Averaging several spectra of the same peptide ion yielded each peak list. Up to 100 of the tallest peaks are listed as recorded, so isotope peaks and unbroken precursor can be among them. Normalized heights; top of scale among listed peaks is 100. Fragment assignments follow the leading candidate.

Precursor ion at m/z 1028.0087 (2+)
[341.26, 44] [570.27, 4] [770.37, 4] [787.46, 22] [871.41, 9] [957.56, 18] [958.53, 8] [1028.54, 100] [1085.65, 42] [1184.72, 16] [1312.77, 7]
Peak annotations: 341.26 b3-H2O, 770.37 y7-NH3, 787.46 y7, 871.41 b8, 957.56 y9, 958.53 y9 M+1, 1085.65 y11, 1184.72 y12, 1312.77 y13
Best match: NEDAGKQQVGAGISQQPEAK (90%)
Elemental formula: C84H139N27O33 | Calculated monoisotopic mass: 2054.0029 Da | Explained intensity: 62% | Cleavages seen: 5 of 19 | Order taken from the database: N1-Q7, G10-A11, G12-I13, S14-K20

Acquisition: The sample was prepared from Zea mays. Fragmentation was done with HCD. Fragment tolerance: 0.5 m/z.